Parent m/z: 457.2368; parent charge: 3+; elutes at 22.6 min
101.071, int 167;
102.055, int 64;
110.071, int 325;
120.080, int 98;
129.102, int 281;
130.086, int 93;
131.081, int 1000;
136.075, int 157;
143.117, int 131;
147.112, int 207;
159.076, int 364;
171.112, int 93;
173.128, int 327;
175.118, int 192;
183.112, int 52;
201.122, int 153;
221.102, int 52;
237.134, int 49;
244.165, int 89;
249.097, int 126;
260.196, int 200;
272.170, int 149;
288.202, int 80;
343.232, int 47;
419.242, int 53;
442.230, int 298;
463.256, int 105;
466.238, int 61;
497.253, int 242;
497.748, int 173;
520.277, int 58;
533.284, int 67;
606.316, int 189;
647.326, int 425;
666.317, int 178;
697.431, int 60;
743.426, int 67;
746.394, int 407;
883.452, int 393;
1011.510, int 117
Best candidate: SASLQHVNNMIR (confidence 0.99)
Mods: none; Calculated monoisotopic mass: 1368.6932 Da; Matched intensity: 66%; Bond coverage: 9 of 11; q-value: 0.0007; Residues whose order the peaks leave open: S1-A2, S3-L4
Fragment assignments:
101.071, int 167 "imm(Q)";
102.055, int 64 "none";
110.071, int 325 "imm(H)";
120.080, int 98 "none";
129.102, int 281 "none";
130.086, int 93 "none";
131.081, int 1000 "a2";
136.075, int 157 "none";
143.117, int 131 "none";
147.112, int 207 "none";
159.076, int 364 "b2";
171.112, int 93 "none";
173.128, int 327 "internal-SL-CO";
175.118, int 192 "y1";
183.112, int 52 "internal-SL-H2O";
201.122, int 153 "internal-SL";
221.102, int 52 "none";
237.134, int 49 "internal-HV";
244.165, int 89 "none";
249.097, int 126 "none";
260.196, int 200 "none";
272.170, int 149 "none";
288.202, int 80 "y2";
343.232, int 47 "none";
419.242, int 53 "y3";
442.230, int 298 "y7 2+";
463.256, int 105 "none";
466.238, int 61 "internal-SLQH";
497.253, int 242 "none";
497.748, int 173 "y8-NH3 2+";
520.277, int 58 "none";
533.284, int 67 "y4";
606.316, int 189 "y10 2+";
647.326, int 425 "y5";
666.317, int 178 "none";
697.431, int 60 "none";
743.426, int 67 "none";
746.394, int 407 "y6";
883.452, int 393 "y7";
1011.510, int 117 "y8"

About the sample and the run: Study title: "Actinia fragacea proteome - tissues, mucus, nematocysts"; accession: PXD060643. This one is from Actinia fragacea. Conditions of this sample: extract: SDT buffer protein extract, trypsin digest. Protein digestion was performed with trypsin. Fragmentation: HCD; instrument: Q Exactive HF.